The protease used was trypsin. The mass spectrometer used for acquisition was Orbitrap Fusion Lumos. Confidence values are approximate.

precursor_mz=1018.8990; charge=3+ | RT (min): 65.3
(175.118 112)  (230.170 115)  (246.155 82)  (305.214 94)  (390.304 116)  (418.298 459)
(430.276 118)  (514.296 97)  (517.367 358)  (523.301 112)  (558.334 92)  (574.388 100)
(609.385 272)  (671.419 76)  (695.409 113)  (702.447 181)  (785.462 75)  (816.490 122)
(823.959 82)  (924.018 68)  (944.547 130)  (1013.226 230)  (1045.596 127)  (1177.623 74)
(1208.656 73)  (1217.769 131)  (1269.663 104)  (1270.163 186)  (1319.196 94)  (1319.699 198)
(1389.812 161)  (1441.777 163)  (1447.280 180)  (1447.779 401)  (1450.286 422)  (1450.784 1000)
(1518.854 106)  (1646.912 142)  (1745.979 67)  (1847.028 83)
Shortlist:
1. (+304.21)-LVGQNQTYTVQEGDK(+304.21)NLQAIAR, probability 99%
Error: -0.1 ppm
Share of listed intensity explained: 63%
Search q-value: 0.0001
Fragment ions: 418.298 -> b1, 517.367 -> b2, 609.385 -> y8++, 1013.226 -> precursor-NH3+++, 1319.699 -> y21++ isotope, 1270.163 -> y20++ isotope, 702.447 -> b4, 1389.812 -> y10, 1646.912 -> y12, 1217.769 -> y8, 944.547 -> b6, 1045.596 -> b7, 816.490 -> b5, 430.276 -> y4, 390.304 -> a1, 695.409 -> y10++, 175.118 -> y1, 1518.854 -> y11, 1269.663 -> y20++, 574.388 -> b3, 305.214 -> tag ion, 1319.196 -> y21++, 558.334 -> y5, 1847.028 -> y14, 246.155 -> y2, 823.959 -> y12++, 671.419 -> y6, 785.462 -> y7, 1208.656 -> b8, 924.018 -> y14++, 1745.979 -> y13